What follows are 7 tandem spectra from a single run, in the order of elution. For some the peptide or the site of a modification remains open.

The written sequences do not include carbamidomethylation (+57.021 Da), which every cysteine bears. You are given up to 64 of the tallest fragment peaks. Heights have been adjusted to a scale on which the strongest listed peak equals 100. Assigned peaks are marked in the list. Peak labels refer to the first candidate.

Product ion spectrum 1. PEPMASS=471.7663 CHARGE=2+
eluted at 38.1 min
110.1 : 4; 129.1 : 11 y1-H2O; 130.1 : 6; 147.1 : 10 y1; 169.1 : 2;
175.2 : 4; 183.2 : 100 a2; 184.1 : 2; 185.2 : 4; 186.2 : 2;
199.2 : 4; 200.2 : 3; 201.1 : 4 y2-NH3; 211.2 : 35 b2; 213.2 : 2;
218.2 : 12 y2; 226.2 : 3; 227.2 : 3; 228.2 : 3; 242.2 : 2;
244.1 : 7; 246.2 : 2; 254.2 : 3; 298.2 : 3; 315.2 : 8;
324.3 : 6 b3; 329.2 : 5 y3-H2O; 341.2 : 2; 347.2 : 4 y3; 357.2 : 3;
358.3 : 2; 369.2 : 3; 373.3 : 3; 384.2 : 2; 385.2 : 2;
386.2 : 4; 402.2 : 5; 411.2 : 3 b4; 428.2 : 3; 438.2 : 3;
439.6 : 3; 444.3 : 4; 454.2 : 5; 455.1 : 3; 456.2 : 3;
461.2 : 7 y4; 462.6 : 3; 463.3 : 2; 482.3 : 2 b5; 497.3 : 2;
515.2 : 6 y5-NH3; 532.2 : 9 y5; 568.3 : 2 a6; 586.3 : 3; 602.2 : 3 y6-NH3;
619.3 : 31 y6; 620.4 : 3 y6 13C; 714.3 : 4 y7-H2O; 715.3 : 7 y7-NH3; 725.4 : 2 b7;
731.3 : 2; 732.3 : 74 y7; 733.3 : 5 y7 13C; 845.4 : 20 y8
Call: PILSANEAK, probability 0.90
Intensity explained: 73%

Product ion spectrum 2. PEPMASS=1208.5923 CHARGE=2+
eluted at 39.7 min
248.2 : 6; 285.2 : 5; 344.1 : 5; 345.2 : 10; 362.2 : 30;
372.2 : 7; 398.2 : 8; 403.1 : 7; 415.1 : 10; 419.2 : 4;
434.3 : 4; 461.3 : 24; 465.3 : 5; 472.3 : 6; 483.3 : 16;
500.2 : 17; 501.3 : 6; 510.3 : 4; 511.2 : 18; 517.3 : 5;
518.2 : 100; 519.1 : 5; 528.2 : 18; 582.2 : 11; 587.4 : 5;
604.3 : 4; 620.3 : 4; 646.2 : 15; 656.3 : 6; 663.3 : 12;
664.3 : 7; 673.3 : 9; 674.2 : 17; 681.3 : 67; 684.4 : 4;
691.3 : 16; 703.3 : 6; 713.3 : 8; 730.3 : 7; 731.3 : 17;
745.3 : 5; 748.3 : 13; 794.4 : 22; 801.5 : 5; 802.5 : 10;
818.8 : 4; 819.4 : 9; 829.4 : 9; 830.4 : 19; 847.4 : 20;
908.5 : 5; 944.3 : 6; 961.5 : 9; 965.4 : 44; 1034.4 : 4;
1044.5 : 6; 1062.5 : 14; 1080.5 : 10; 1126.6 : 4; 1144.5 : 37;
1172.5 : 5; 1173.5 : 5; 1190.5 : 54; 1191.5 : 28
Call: unknown

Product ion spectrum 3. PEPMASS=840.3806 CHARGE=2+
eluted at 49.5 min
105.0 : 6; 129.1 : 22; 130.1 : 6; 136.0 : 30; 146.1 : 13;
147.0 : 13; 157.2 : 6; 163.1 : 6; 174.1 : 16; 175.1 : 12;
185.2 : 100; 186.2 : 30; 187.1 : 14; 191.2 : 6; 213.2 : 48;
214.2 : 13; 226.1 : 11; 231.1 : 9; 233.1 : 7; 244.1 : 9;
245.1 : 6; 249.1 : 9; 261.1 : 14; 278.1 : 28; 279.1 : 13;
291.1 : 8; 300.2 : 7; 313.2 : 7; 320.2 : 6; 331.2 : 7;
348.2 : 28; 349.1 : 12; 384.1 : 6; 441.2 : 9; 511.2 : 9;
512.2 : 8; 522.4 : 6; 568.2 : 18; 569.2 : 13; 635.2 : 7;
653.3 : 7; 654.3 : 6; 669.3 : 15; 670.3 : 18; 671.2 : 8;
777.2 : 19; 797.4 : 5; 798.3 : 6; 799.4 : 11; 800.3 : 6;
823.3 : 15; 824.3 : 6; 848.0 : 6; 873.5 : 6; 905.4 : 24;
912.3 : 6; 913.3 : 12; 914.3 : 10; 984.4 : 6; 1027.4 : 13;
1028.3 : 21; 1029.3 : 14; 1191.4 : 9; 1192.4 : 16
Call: unknown

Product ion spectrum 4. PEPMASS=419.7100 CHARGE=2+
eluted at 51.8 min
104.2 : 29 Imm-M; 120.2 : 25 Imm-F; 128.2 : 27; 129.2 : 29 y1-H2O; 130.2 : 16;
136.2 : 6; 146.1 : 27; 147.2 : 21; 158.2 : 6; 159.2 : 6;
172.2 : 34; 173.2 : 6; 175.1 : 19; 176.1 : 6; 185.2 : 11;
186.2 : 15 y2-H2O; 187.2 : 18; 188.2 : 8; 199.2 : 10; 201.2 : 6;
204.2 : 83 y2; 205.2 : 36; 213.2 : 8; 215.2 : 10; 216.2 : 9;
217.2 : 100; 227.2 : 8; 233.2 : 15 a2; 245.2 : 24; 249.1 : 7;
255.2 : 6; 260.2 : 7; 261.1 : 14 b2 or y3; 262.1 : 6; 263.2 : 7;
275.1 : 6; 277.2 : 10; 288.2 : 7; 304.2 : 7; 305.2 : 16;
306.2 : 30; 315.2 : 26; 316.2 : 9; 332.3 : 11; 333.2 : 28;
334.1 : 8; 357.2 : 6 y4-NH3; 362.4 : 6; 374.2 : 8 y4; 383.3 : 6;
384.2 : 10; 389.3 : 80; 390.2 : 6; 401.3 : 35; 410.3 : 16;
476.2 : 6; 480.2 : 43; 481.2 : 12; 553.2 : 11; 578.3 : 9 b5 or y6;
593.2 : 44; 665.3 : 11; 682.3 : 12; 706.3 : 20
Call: EMGFIGGK, probability 0.75 or other, probability 0.25

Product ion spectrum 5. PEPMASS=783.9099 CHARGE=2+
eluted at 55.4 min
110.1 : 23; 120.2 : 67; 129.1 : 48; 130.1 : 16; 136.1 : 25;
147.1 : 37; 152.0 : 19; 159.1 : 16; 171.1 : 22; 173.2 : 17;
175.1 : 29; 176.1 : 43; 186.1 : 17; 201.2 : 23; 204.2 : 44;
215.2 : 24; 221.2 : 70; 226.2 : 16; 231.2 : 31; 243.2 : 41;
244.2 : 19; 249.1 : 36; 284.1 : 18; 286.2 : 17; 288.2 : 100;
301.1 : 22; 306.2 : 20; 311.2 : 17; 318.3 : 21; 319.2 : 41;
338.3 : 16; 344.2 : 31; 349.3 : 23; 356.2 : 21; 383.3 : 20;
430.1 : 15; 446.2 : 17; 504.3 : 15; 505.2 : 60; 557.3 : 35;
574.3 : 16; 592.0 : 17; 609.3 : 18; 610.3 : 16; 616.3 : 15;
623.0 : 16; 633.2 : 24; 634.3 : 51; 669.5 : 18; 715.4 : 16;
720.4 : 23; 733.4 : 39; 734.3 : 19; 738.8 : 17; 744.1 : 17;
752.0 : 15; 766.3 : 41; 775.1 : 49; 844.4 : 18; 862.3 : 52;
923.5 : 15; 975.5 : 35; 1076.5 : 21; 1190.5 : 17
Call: not identified

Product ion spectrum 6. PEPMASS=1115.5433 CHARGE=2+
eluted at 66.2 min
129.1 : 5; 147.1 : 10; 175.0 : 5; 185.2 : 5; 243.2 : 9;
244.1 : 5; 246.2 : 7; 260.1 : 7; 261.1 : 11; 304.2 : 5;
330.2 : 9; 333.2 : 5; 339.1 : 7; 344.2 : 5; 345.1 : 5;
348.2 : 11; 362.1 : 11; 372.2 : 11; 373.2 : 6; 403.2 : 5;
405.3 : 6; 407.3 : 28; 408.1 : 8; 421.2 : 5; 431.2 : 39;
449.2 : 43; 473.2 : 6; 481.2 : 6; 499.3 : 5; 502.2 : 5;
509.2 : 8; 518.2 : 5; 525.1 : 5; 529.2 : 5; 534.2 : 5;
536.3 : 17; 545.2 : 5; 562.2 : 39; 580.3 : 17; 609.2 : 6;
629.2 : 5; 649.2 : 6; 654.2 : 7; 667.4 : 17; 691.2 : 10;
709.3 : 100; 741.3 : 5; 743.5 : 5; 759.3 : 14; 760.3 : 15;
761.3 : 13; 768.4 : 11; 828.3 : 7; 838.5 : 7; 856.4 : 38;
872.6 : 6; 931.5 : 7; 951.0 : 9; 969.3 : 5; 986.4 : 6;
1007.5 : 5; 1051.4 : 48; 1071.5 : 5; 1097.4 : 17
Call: no peptide assigned

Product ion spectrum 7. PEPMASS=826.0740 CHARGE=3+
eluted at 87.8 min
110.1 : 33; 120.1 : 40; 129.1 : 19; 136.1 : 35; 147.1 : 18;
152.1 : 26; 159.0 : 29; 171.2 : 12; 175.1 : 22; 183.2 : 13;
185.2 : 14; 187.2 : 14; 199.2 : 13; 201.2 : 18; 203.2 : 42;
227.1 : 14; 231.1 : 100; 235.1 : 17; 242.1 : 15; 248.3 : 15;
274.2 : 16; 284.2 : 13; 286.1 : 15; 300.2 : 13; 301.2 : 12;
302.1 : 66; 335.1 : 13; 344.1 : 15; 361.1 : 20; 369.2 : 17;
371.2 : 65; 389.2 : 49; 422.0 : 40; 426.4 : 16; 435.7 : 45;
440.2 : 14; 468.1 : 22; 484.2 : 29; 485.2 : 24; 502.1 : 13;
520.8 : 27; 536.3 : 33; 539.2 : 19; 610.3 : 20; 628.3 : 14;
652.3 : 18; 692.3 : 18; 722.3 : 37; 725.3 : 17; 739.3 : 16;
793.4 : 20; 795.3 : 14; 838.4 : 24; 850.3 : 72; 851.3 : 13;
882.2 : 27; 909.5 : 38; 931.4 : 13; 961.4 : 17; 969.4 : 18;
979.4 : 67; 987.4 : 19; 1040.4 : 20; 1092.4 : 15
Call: no reliable match

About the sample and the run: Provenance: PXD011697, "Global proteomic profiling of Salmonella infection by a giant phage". The sample under study is from Salmonella phage SPN3US. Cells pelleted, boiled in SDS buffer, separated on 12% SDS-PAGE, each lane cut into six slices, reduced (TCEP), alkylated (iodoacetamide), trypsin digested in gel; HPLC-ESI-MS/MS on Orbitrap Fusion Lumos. Conditions of this sample: material: cells; medium: M9CA medium with glucose. The protease here was trypsin. The data come from Orbitrap Fusion Lumos. Expect fragment mass errors of up to 0.5 m/z.